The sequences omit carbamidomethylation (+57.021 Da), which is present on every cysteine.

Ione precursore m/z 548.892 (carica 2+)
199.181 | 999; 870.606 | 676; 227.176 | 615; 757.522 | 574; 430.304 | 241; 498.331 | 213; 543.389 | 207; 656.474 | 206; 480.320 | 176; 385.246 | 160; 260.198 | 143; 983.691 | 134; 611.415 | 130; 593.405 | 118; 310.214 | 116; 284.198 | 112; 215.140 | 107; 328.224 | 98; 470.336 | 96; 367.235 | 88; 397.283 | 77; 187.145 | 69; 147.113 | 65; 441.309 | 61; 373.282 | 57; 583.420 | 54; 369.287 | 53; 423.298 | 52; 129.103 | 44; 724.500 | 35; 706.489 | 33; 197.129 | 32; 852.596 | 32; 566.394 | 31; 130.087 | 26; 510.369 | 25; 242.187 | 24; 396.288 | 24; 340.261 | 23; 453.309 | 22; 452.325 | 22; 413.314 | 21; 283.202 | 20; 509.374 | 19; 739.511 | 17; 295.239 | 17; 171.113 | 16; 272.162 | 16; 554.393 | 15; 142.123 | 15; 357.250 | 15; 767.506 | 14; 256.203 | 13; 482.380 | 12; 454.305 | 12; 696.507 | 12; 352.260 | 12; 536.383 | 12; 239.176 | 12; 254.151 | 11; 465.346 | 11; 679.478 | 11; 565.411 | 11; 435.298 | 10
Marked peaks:
* 199.181 = a2
* 870.606 = y8
* 227.176 = b2
* 757.522 = y7
* 430.304 = y4
* 543.389 = y5
* 656.474 = y6
* 385.246 = int TLLG
* 260.198 = y2
* 983.691 = y9
* 310.214 = int LIT-H2O
* 284.198 = int LLG
* 215.140 = int IT
* 328.224 = int LIT
* 397.283 = int LLGI
* 187.145 = int IT-CO
* 147.113 = y1
* 441.309 = b4
* 373.282 = y3
* 423.298 = b4-H2O
* 129.103 = y1-H2O
* 724.500 = b7
* 706.489 = b7-H2O
* 197.129 = int IT-H2O
* 852.596 = y8-H2O
* 130.087 = y1-NH3
* 242.187 = y2-H2O
* 340.261 = b3
* 413.314 = a4
* 739.511 = y7-H2O
* 171.113 = int LG
* 554.393 = b5
* 696.507 = a7
* 536.383 = b5-H2O
Proposed peptides: {"ILITLLGILK": "near certain, 99%"}
Modifications: none; Calculated monoisotopic mass: 1095.7631 Da; Intensity explained: 80%; Bond coverage: 9 of 9; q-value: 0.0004; Neutral mass: 1095.769 Da

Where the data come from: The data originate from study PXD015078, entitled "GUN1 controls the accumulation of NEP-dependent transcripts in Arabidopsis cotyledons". The sample was obtained from Arabidopsis thaliana. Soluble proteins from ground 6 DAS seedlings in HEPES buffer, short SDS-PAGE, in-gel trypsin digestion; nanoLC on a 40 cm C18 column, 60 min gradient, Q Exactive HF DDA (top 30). The digestion used trypsin.